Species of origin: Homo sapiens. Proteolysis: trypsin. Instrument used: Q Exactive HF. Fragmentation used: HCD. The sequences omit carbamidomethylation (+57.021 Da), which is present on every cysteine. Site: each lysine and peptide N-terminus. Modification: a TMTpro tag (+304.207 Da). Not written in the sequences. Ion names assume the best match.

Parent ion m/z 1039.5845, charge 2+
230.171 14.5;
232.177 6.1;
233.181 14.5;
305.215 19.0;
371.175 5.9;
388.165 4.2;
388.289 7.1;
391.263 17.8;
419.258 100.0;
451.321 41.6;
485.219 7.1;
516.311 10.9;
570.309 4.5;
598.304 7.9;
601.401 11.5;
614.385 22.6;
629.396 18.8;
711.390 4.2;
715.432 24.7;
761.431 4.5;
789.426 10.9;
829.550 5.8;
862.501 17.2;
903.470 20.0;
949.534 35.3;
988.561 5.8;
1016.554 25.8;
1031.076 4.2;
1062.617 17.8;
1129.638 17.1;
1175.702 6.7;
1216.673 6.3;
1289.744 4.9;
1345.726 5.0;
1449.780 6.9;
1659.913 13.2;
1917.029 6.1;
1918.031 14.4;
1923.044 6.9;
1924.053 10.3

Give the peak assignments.
| m/z | ion |
|---|---|
| 305.215 | whole tag |
| 371.175 | internal-PLC |
| 388.165 | internal-LCN |
| 391.263 | a1 |
| 419.258 | b1 |
| 451.321 | y1 |
| 485.219 | internal-PLCN |
| 516.311 | b2 |
| 598.304 | internal-PLCNL |
| 601.401 | a3 |
| 614.385 | y2 |
| 629.396 | b3 |
| 711.390 | internal-PLCNLL |
| 715.432 | y3 |
| 761.431 | a4 |
| 789.426 | b4 |
| 862.501 | y4 |
| 903.470 | b5 |
| 949.534 | y5 |
| 988.561 | a6 |
| 1016.554 | b6 |
| 1031.076 | precursor-NH3(2+) |
| 1062.617 | y6 |
| 1129.638 | b7 |
| 1175.702 | y7 |
| 1216.673 | b8 |
| 1289.744 | y8 |
| 1345.726 | b9-H2O |
| 1449.780 | y9 |
| 1659.913 | y11 |

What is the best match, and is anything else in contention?
NPLCNLLSFTYK
P(correct): 0.99
Could also be: none found